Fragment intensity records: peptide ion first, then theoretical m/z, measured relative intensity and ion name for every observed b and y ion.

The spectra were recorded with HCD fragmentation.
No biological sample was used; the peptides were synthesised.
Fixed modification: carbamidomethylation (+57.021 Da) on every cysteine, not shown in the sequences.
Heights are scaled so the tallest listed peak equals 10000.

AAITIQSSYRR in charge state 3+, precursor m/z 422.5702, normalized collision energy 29
143.081 (1100) "b2"
175.119 (1100) "y1"
256.166 (400) "b3"
357.213 (300) "b4"
398.707 (800) "y6++"
455.249 (2600) "y7++"
505.773 (10000) "y8++"
546.296 (500) "b10++"
562.315 (6099) "y9++"
581.315 (200) "y4"
597.833 (1801) "y10++"
668.347 (300) "y5"
796.406 (400) "y6"

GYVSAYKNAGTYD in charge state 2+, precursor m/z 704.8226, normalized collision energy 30
134.045 (700) "y1"
221.092 (10000) "b2"
297.108 (6499) "y2"
320.160 (3501) "b3"
407.193 (1500) "b4"
478.230 (700) "b5"
641.293 (900) "b6"
768.352 (2500) "y7"
883.431 (700) "b8"
931.416 (4800) "y8"
954.468 (1000) "b9"
1002.453 (2600) "y9"
1011.489 (1200) "b10"
1089.485 (7002) "y10"
1112.537 (2700) "b11"

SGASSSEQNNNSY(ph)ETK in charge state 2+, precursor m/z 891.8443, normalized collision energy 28
145.061 (3000) "b2"
147.113 (1600) "y1"
216.098 (6802) "b3"
248.160 (7900) "y2"
303.130 (2500) "b4"
377.203 (7002) "y3"
606.237 (2800) "b7"
620.233 (2700) "y4"
707.265 (3899) "y5"
821.308 (2600) "y6"
935.351 (9600) "y7"
1049.394 (10000) "y8"
1393.527 (6802) "y11"
1480.559 (3301) "y12"

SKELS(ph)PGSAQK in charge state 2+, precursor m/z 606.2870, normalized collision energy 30
147.113 (3101) "y1"
216.134 (5601) "b2"
345.177 (3301) "b3"
346.208 (700) "y3"
458.261 (2200) "b4"
562.771 (1100) "y10++"
587.315 (10000) "y6"
754.313 (3601) "y7"
867.397 (1300) "y8"
996.440 (1801) "y9"
1065.461 (500) "b10"

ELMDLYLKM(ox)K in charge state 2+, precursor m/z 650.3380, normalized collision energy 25
147.113 (1500) "y1"
243.134 (7598) "b2"
294.148 (3201) "y2"
374.174 (900) "b3"
406.241 (1200) "y6++"
422.243 (3000) "y3"
463.754 (1000) "y7++"
489.201 (2500) "b4"
529.275 (10000) "y8++"
535.327 (3401) "y4"
585.817 (3899) "y9++"
602.285 (1500) "b5"
698.391 (6099) "y5"
765.349 (1100) "b6"
811.475 (4500) "y6"
878.433 (800) "b7"
926.502 (6099) "y7"
1006.528 (300) "b8"
1057.542 (6802) "y8"
1153.563 (700) "b9"
1170.626 (100) "y9"

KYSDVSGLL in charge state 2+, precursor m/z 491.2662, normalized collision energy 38
132.102 (10000) "y1"
245.186 (1200) "y2"
292.166 (600) "b2"
379.198 (900) "b3"
494.225 (3301) "b4"
593.293 (700) "b5"
737.346 (3701) "b7"
850.430 (900) "b8"

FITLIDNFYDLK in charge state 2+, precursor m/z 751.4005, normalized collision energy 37
147.113 (2700) "y1"
260.197 (5898) "y2"
261.160 (10000) "b2"
362.207 (5601) "b3"
375.224 (4199) "y3"
475.292 (600) "b4"
538.287 (4500) "y4"
685.356 (2400) "y5"
799.398 (3601) "y6"
914.425 (5298) "y7"
1027.510 (5000) "y8"
1140.594 (1400) "y9"
1241.641 (2500) "y10"

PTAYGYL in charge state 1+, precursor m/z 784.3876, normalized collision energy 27
199.108 (500) "b2"
270.145 (3201) "b3"
295.165 (800) "y2"
352.187 (600) "y3"
433.208 (4800) "b4"
490.230 (3301) "b5"
515.250 (2400) "y4"
586.287 (1300) "y5"
653.293 (10000) "b6"
687.335 (400) "y6"